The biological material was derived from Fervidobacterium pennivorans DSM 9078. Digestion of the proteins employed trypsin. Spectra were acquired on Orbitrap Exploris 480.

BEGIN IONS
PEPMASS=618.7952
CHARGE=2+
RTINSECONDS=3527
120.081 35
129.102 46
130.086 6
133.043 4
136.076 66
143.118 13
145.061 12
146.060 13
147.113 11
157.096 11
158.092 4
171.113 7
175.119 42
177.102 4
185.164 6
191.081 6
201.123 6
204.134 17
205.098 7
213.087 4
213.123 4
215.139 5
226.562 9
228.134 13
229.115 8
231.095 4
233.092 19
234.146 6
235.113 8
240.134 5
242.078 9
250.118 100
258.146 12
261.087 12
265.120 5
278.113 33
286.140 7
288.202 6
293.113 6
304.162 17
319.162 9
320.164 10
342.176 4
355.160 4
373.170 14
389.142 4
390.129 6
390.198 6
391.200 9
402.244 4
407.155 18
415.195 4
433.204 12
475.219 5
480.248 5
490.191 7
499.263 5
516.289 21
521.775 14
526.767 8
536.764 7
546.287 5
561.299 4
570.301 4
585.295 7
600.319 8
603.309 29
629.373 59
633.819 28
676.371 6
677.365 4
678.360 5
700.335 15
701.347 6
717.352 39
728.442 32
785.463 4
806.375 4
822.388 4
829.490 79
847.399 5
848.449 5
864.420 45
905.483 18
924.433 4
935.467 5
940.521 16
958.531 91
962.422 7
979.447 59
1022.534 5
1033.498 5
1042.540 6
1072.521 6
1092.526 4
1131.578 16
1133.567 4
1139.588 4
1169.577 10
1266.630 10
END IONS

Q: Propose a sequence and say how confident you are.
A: {"SGLDFNGIEER": "99%"}

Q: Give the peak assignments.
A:
175.119	y1
304.162	y2
433.204	y3
546.287	y4
603.309	y5
717.352	y6
864.420	y7
979.447	y8
1092.526	y9
145.061	b2
258.146	b3
373.170	b4
158.092	y1-NH3
415.195	y3-H2O
585.295	y5-H2O
847.399	y7-NH3
962.422	y8-NH3
240.134	b3-H2O
355.160	b4-H2O
286.140	GLD internal
120.081	Imm-F

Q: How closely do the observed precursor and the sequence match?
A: Calculated m/z: 618.7964; error: -1.9 ppm.

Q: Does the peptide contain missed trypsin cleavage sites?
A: Zero.

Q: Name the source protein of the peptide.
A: 3-oxoacyl-[acyl-carrier-protein] synthase 2 (Ferpe_0891, H9UBW0), residues 88 to 98.

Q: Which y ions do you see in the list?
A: y1, y2, y3, y4, y5, y6, y7, y8 and y9.